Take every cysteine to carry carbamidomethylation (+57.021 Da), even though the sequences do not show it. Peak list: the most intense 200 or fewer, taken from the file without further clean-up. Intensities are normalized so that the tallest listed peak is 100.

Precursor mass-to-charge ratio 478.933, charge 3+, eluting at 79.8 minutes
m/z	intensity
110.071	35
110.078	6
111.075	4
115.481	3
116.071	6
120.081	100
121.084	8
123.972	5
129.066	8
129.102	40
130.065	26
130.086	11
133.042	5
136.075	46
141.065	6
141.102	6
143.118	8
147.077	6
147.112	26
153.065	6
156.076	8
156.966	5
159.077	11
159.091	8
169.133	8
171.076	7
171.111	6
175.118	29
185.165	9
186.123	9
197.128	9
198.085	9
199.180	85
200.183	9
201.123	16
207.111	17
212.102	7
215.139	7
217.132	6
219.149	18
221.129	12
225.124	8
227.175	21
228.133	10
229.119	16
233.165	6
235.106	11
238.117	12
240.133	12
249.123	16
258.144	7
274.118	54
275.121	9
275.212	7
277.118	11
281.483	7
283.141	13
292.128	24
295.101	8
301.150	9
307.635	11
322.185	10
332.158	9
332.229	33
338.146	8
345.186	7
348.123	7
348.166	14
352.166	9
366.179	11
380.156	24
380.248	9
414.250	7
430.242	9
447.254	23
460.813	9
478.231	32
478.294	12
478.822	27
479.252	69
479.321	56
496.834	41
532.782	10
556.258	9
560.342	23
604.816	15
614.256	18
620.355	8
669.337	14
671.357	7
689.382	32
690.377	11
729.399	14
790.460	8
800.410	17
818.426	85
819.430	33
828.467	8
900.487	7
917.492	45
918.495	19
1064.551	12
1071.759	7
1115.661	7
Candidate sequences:
* LLGSFVEEIDGKK	very high
Mods: none; Formula: C65H107N15O21; Monoisotopic mass: 1433.7766 Da; Matched intensity: 44%; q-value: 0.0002; Observed mass: 1433.777 Da; Residues the ladder does not order: G3-S4
Fragment ions: 120.081: imm F; 199.180: a2; 818.426: y7; 274.118: internal GSF-H2O; 917.492: y8; 129.102: y1-H2O; 819.430: y7 M+1; 332.229: y3; 689.382: y6; 147.112: y1; 292.128: internal GSF; 560.342: y5; 447.254: y4; 227.175: b2; 918.495: y8 M+1; 800.410: y7-H2O; 604.816: y11++; 240.133: internal LGS-H2O; 1064.551: y9; 130.086: y1-NH3; 532.782: y9++; 200.183: a2 M+1; 275.121: internal GSF-H2O M+1; 301.150: internal DGK; 121.084: imm F M+1; 258.144: internal LGS; 275.212: y2

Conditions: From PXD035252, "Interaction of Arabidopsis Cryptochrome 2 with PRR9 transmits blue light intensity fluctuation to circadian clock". Material from Arabidopsis thaliana was analysed. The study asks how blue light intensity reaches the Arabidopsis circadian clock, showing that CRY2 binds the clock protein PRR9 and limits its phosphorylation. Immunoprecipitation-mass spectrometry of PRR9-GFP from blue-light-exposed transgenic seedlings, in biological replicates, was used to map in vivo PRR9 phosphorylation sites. Sample conditions: genotype: PRR9:PRR9-GFP transgenic; material: seedlings; treatment: blue light 40 µmol m-2 s-1; time: 5 h blue light from ZT0 (ZT5); medium: MS medium with 3% sucrose; extract: GFP-Trap immunoprecipitation of PRR9-GFP, on-bead trypsin digest. The digesting enzyme was trypsin. Acquisition details: instrument Orbitrap Fusion Lumos, fragmentation HCD.